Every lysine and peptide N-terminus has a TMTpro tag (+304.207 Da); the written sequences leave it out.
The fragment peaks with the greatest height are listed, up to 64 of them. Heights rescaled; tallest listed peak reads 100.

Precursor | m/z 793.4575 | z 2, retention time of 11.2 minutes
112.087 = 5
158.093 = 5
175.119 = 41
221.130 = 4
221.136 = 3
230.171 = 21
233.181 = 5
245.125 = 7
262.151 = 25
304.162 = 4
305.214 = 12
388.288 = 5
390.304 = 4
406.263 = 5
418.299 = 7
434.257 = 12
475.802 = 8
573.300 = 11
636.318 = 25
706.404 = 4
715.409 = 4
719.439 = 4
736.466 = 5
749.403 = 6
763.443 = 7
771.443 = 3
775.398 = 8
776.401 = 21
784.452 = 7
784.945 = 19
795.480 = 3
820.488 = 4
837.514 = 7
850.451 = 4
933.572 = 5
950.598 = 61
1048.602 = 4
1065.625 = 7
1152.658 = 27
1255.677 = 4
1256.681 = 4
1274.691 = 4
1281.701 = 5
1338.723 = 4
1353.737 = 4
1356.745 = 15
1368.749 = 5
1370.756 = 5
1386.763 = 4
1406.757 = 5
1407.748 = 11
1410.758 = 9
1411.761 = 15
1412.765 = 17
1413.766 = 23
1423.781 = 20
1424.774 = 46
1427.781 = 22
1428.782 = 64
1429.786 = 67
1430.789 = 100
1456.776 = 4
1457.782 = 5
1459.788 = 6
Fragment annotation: 112.087 = immonium R-NH3 | 158.093 = y1-NH3 | 175.119 = y1 | 304.162 = y2 | 305.214 = cleaved tag | 406.263 = a1 | 434.257 = b1 | 475.802 = y5^2+ | 636.318 = b3 | 706.404 = b7^2+ | 719.439 = y3-NH3 | 736.466 = y3 | 749.403 = b4 | 784.452 = precursor-H2O^2+ | 784.945 = precursor-NH3^2+ | 820.488 = y4-NH3 | 837.514 = y4 | 850.451 = b5 | 933.572 = y5-NH3 | 950.598 = y5 | 1048.602 = y6-NH3 | 1065.625 = y6 | 1152.658 = y7
Proposed peptide: ESDITKER
P(correct): 99%
Modifications: only the fixed ones | Formula: C55[13C]14H118N14[15N]4O23 | Calculated monoisotopic mass: 1584.8968 Da | Precursor error: +2.3 ppm | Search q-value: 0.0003 | Protein: T-complex protein 1 subunit alpha (Tcp1, P11983) | Residues: 267-274 | Organism: Mus musculus | Precursor neutral mass: 1584.900 Da

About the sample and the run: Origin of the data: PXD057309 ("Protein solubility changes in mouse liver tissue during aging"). Organism(s): Mus musculus. The study examines how protein solubility changes in mouse liver with age, profiling soluble and insoluble (insolubilome) protein fractions. Liver tissue fractions from mice of different ages were TMT 18-plex labelled, pooled and fractionated, so each run holds all conditions. Recorded for this sample: run type: fraction series; material: liver; fraction: 22. Protease used: trypsin. The mass spectrometer used was Orbitrap Exploris 480, with HCD as the fragmentation method.